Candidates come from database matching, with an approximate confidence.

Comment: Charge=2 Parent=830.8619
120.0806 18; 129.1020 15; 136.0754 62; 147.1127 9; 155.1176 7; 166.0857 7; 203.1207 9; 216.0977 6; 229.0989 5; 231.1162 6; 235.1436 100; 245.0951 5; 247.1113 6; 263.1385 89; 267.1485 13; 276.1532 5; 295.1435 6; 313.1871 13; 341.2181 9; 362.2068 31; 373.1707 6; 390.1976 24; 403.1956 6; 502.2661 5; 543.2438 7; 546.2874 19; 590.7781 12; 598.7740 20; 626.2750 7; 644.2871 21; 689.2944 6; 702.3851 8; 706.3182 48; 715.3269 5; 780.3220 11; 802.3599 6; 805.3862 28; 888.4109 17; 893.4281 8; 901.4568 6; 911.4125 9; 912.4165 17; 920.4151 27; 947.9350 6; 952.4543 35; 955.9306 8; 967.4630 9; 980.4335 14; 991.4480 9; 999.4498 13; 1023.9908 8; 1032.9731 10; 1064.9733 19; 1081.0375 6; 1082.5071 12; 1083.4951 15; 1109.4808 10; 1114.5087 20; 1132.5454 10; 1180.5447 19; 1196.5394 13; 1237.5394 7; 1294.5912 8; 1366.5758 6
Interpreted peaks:
780.32	y6
980.43	y8
1109.48	y9
1237.54	y10
1366.58	y11
295.14	b2
267.15	a2
120.08	imm. F
Possible sequences: {"FFEQESLTEDEMR": "90%"}
Mods: none | Calculated monoisotopic mass: 1659.7087 Da | Precursor error: +0.4 ppm | Explained intensity: 8% | Cleavages seen: 5 of 12 | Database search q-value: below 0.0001 | Observed mass: 1659.709 Da | Order taken from the database: S6-L7, T8-R13
Another precursor seems to contribute: YVVM[+15.9949]SAPSKDDTPMFVC[+57.0215]GVNEK, charge 3, m/z 830.71; its peaks: y1 147.11, b2 263.14, y2 276.15, b3 362.21, y3 390.20, y5 546.29, y6 706.32, y7 805.39, y8 952.45, y9 1083.50, y10 1180.54

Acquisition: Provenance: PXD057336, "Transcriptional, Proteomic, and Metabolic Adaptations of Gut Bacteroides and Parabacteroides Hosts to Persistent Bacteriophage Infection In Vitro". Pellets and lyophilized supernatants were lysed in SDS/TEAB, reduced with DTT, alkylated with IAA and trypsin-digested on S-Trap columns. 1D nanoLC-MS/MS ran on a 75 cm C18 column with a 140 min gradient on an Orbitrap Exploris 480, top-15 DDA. For digestion, trypsin was used. Acquisition: HCD on Orbitrap Exploris 480.